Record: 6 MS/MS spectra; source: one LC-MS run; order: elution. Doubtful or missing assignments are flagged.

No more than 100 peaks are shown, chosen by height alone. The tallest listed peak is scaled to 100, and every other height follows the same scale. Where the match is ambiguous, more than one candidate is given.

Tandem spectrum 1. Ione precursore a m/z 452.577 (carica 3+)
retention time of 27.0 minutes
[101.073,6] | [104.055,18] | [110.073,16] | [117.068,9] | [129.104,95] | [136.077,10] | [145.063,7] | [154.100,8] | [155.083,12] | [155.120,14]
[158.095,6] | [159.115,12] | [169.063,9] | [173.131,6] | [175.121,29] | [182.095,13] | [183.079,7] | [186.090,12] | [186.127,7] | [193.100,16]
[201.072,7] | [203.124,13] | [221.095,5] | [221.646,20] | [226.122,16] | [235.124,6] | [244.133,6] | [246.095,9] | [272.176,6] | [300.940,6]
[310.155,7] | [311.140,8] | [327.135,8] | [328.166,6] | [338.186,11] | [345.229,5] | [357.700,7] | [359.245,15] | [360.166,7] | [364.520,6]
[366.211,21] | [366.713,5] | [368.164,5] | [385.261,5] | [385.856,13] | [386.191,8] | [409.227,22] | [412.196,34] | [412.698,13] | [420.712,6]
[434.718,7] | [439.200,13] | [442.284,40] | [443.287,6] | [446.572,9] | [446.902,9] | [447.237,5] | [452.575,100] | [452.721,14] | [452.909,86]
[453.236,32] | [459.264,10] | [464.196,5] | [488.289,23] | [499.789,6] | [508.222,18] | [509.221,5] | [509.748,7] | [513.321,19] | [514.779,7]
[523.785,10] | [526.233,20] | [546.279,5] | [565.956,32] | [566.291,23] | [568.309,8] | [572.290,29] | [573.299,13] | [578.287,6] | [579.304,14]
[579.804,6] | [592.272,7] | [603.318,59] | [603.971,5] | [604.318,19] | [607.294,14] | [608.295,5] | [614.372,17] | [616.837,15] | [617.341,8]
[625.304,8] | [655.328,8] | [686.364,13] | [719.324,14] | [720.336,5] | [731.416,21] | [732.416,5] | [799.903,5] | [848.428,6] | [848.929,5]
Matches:
1. QAQE(-h2o)SVKDEAIR: 0.75
2. QAQES(-h2o)VKDEAIR: 0.15
These differ only in where the modification sits.
Species: Brochothrix thermosphacta
Fragment assignments under the best match: a(1) (101.073), y(1)-17 (158.095), y(1) (175.121), b(2)-18 (182.095), b(2)-17 (183.079), b(3)-18 (310.155), b(3)-17 (311.140), internal QE(-h2o)S (327.135), b(3) (328.166), y(6)-17(2+) (357.700), y(3) (359.245), y(6)(2+) (366.211), y(6)(2+) iso1 (366.713), b(8)(2+) (434.718), b(4) (439.200), prec-18(3+) (446.572), prec-18(3+) iso1 (446.902), prec-18(3+) iso2 (447.237), prec(3+) (452.575), prec(3+) iso1 (452.909), y(8)(2+) (459.264), y(4) (488.289), b(5)-18 (508.222), b(5)-18 iso1 (509.221), y(9)(2+) (514.779), b(5) (526.233), y(5) (603.318), y(5) iso1 (604.318), b(6)-18 (607.294), b(6)-18 iso1 (608.295), b(6) (625.304), y(6) (731.416), y(6) iso1 (732.416)

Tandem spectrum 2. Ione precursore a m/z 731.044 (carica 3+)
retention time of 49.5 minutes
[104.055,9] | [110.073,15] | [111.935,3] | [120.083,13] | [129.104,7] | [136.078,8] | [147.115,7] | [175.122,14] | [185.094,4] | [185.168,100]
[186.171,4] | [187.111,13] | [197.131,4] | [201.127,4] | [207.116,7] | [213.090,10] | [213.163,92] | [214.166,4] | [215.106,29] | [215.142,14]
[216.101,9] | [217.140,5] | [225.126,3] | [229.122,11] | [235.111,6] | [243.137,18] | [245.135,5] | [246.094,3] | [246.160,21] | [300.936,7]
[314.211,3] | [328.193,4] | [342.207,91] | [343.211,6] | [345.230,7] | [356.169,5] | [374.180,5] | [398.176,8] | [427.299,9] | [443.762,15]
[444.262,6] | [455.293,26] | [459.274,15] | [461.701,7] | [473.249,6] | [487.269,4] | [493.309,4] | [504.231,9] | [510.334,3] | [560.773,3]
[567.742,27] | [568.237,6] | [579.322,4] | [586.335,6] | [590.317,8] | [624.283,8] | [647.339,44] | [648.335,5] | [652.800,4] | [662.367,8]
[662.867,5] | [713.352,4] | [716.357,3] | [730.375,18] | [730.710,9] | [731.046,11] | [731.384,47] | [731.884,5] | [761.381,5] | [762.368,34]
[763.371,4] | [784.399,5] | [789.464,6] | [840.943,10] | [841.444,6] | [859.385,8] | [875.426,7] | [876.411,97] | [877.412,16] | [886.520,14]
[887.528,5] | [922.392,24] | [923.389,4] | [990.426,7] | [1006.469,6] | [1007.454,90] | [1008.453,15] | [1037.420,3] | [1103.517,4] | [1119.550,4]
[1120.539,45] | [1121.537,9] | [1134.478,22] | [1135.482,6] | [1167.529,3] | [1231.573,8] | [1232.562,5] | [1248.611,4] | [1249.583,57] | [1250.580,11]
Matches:
1. MGFTHYSITEHPPLPTSFK with an M+1 precursor: 0.65
Fragment assignments: M immonium (104.055), H immonium (110.073), F immonium (120.083), y(1)-18 (129.104), Y immonium (136.078), y(1) (147.115), y(8)(2+) (443.762), y(8)(2+) iso1 (444.262), y(5) (579.322), b(11)(2+) (652.800), prec(3+) (730.710), prec(3+) iso1 (731.046), y(7) (789.464), y(8) (886.520), y(8) iso1 (887.528), b(10) (1167.529)

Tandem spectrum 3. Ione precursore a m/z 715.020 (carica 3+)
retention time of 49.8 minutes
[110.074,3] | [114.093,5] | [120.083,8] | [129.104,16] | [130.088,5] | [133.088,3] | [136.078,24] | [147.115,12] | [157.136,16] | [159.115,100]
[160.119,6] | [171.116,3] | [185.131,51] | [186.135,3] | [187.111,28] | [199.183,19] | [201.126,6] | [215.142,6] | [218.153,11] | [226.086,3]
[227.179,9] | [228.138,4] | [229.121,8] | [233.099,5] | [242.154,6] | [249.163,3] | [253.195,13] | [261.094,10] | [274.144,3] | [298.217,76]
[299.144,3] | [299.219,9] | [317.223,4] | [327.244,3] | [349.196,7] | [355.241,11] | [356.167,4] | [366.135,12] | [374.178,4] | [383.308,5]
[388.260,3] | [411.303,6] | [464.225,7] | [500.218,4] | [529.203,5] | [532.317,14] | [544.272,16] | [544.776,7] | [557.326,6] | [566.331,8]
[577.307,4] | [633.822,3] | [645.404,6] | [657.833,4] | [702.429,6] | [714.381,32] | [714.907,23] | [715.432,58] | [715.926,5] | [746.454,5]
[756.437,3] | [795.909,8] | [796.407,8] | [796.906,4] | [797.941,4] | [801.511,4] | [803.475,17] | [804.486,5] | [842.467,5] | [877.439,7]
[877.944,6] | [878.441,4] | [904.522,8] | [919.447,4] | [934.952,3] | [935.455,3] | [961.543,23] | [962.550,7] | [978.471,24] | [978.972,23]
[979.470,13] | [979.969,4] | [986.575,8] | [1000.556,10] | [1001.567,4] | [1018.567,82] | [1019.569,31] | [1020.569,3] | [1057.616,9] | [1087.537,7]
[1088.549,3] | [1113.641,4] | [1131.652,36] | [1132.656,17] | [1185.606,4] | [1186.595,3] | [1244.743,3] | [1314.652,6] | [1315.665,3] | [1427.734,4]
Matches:
1. SVSDYYLEDDIKHIDMAK with an M+1 precursor: 0.99
Fragment assignments: H immonium (110.074), y(1)-18 (129.104), y(1)-17 (130.088), Y immonium (136.078), y(1) (147.115), a(2) (159.115), a(2) iso1 (160.119), b(2) (187.111), y(2)-17 (201.126), y(2) (218.153), b(3) (274.144), y(3) (349.196), internal SDY (366.135), y(4) (464.225), internal SDYY (529.203), y(5) (577.307), y(11)(2+) (657.833), y(13)(2+) (795.909), y(13)(2+) iso1 (796.407), y(13)(2+) iso2 (796.906), y(7) (842.467), y(14)(2+) (877.439), y(14)(2+) iso1 (877.944), y(14)(2+) iso2 (878.441), y(15)(2+) (934.952), y(15)(2+) iso1 (935.455), y(16)(2+) (978.471), y(16)(2+) iso1 (978.972), y(16)(2+) iso2 (979.470), y(16)(2+) iso3 (979.969), y(10) (1185.606), y(11) (1314.652), y(11) iso1 (1315.665), y(12) (1427.734)

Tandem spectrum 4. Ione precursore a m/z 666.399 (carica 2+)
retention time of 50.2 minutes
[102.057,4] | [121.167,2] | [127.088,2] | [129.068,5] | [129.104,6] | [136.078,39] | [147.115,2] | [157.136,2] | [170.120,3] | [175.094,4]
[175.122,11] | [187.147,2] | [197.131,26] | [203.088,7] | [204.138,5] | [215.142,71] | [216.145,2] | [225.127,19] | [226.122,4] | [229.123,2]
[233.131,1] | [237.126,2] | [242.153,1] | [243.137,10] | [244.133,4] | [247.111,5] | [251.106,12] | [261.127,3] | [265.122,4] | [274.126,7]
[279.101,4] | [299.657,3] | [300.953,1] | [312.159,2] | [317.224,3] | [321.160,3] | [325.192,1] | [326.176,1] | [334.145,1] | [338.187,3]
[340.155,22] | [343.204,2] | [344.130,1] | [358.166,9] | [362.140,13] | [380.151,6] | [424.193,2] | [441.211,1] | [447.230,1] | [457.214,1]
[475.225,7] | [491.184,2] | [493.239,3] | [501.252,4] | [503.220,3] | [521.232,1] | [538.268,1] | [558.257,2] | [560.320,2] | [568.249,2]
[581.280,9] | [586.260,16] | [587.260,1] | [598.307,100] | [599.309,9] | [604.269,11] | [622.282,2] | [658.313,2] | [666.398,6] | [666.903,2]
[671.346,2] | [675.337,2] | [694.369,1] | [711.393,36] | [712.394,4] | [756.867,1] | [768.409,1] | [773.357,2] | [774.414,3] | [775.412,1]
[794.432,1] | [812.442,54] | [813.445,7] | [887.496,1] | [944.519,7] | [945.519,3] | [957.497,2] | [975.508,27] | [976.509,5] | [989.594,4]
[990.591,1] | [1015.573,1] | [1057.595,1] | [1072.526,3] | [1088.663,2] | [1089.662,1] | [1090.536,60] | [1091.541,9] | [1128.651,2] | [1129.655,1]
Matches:
1. DKVGNLQFIIGK: 0.25
Fragment assignments: y(1)-18 (129.104), y(1) (147.115), y(2) (204.138), b(2)-18 (226.122), b(2) (244.133), y(3) (317.224), b(3)-18 (325.192), b(3)-17 (326.176), b(3) (343.204), prec(2+) (666.398), prec(2+) iso1 (666.903), y(9) (989.594), y(9) iso1 (990.591), b(9) (1015.573), y(10) (1088.663), y(10) iso1 (1089.662), b(10) (1128.651), b(10) iso1 (1129.655)

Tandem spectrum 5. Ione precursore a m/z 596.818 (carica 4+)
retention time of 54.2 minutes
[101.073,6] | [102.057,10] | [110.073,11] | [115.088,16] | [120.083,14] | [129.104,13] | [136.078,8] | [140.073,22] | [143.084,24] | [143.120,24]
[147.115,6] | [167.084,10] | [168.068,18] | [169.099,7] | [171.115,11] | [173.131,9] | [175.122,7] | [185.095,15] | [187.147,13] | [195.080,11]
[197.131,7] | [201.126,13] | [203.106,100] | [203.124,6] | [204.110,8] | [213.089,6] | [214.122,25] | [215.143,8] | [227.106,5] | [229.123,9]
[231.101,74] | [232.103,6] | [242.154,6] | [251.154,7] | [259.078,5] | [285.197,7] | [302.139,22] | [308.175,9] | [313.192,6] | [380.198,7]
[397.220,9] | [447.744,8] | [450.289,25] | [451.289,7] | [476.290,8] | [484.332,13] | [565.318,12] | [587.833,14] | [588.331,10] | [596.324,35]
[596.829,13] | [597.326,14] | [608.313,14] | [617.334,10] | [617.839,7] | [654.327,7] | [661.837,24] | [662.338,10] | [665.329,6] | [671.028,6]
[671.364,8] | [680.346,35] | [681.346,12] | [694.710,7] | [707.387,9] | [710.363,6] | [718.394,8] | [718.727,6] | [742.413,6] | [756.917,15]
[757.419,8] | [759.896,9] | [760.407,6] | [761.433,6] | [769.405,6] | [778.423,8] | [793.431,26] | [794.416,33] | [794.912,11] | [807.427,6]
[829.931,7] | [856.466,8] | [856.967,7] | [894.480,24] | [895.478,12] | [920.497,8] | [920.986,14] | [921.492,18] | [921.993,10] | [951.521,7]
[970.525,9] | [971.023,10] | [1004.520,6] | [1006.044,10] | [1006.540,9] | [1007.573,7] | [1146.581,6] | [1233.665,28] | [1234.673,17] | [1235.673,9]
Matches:
1. TEAAAVEVEHLPEITIDDFRK with an M+1 precursor: 0.99
Species: Brochothrix thermosphacta
Fragment assignments: E immonium (102.057), H immonium (110.073), internal AA-28 (115.088), F immonium (120.083), y(1)-18 (129.104), internal AA (143.084), internal AV-28 (143.120), y(1) (147.115), internal AV (171.115), internal IT-28 (187.147), internal IT-18 (197.131), internal VE-28 (201.126), a(2) (203.106), a(2) iso1 (204.110), b(2)-18 (213.089), internal AAA (214.122), internal IT (215.143), internal PE (227.106), internal VE (229.123), b(2) (231.101), b(2) iso1 (232.103), internal AAV (242.154), internal HL (251.154), b(3) (302.139), internal AAAV (313.192), internal EHL (380.198), y(6)(2+) (397.220), y(7)(2+) (447.744), y(3) (450.289), y(3) iso1 (451.289), y(4) (565.318), y(10)(2+) (617.334), y(10)(2+) iso1 (617.839), y(17)(3+) (671.028), y(17)(3+) iso1 (671.364), y(5) (680.346), y(5) iso1 (681.346), y(18)(3+) (694.710), y(19)(3+) (718.394), y(19)(3+) iso1 (718.727), y(12)(2+) (742.413), y(6) (793.431), y(14)(2+) (856.466), y(14)(2+) iso1 (856.967), y(7) (894.480), y(7) iso1 (895.478), y(15)(2+) (920.986), y(15)(2+) iso1 (921.492), y(15)(2+) iso2 (921.993), y(16)(2+) (970.525), y(16)(2+) iso1 (971.023), y(17)(2+) (1006.044), y(17)(2+) iso1 (1006.540), y(8) (1007.573), y(10) (1233.665), y(10) iso1 (1234.673), y(10) iso2 (1235.673)

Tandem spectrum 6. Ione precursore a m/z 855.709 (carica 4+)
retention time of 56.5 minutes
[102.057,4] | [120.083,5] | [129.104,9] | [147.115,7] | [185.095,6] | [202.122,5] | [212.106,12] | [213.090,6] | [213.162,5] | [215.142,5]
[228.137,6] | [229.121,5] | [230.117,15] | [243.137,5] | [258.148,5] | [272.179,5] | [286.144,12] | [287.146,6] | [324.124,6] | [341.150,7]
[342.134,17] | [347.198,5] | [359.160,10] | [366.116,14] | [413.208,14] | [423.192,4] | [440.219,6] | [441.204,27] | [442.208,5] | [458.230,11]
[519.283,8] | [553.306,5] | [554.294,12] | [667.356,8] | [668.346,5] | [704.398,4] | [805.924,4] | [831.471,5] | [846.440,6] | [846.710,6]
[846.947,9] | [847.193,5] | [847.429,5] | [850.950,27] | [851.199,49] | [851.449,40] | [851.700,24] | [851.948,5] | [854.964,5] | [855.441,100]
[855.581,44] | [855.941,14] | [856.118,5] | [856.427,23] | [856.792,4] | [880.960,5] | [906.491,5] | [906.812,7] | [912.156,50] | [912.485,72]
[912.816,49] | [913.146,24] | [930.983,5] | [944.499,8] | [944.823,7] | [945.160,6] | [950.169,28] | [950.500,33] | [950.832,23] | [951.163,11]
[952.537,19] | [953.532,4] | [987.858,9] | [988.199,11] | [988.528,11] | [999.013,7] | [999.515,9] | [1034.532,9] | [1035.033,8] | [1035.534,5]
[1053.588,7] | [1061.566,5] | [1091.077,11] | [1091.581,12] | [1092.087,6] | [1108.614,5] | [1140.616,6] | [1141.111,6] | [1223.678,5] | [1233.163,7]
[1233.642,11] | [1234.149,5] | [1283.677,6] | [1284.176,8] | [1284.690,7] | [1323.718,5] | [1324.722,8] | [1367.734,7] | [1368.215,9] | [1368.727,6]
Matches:
1. QTEVINPATGQVIAHVANAGEKETEQAITAAEK with an M+1 precursor: 0.95
Fragment assignments: E immonium (102.057), y(1)-18 (129.104), y(1) (147.115), a(2) (202.122), b(2)-18 (212.106), b(2)-17 (213.090), internal VI (213.162), internal IT (215.142), internal IN (228.137), internal EV (229.121), b(2) (230.117), y(2)-18 (258.148), b(3)-18 (341.150), b(3)-17 (342.134), y(3) (347.198), b(3) (359.160), b(4)-18 (440.219), b(4)-17 (441.204), b(4)-17 iso1 (442.208), b(4) (458.230), y(5) (519.283), b(5)-18 (553.306), b(5)-17 (554.294), b(6)-18 (667.356), y(8) (831.471), prec-18(4+) (850.950), prec-17(4+) (851.199), prec-17(4+) iso1 (851.449), prec-17(4+) iso2 (851.700), prec-17(4+) iso3 (851.948), y(17)(2+) (880.960), y(27)(3+) (912.156), y(27)(3+) iso1 (912.485), y(27)(3+) iso2 (912.816), y(27)(3+) iso3 (913.146), y(28)(3+) (950.169), y(28)(3+) iso1 (950.500), y(28)(3+) iso2 (950.832), y(28)(3+) iso3 (951.163), y(29)(3+) (987.858), y(29)(3+) iso1 (988.199), y(29)(3+) iso2 (988.528), y(19)(2+) (999.013), y(19)(2+) iso1 (999.515), y(20)(2+) (1034.532), y(20)(2+) iso1 (1035.033), y(20)(2+) iso2 (1035.534), y(10) (1061.566), y(21)(2+) (1091.077), y(21)(2+) iso1 (1091.581), y(21)(2+) iso2 (1092.087), y(22)(2+) (1140.616), y(22)(2+) iso1 (1141.111), y(24)(2+) (1233.163), y(25)(2+) (1283.677), y(25)(2+) iso1 (1284.176), y(27)(2+) (1367.734)

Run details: The protein sample was treated with trypsin for digestion. The spectra come from Q Exactive HF-X, and fragmentation was by HCD.